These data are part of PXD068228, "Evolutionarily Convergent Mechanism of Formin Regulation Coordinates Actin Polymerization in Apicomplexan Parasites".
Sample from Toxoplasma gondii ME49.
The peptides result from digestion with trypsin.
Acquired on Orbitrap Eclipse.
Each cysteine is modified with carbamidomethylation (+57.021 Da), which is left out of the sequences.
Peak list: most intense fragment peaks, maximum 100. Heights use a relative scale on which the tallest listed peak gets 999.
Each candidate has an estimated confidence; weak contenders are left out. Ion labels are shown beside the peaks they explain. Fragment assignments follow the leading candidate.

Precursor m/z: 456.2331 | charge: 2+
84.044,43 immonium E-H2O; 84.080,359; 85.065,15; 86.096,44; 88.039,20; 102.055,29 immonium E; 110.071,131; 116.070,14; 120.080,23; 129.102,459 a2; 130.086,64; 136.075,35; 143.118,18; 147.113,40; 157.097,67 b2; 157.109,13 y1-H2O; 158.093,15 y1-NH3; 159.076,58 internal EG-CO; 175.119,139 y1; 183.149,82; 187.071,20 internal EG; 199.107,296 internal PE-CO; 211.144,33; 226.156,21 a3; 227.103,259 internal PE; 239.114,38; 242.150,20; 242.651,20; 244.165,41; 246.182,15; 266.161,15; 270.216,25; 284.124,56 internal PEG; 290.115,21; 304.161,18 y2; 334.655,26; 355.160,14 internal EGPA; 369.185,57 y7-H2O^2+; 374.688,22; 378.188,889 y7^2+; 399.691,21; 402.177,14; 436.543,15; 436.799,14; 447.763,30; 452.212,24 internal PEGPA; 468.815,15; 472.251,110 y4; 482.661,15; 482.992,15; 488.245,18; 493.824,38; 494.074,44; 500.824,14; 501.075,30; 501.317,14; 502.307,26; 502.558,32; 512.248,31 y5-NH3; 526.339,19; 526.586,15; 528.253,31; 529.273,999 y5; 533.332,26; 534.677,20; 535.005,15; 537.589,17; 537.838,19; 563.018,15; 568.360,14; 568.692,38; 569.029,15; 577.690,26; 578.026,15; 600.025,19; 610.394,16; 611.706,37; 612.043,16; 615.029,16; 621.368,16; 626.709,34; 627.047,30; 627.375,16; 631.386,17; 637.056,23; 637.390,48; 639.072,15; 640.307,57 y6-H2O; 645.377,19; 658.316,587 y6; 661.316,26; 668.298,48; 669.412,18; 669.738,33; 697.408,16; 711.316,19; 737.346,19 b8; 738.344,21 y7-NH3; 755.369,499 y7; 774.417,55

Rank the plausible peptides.
GVPEGPAER (prob. 99%)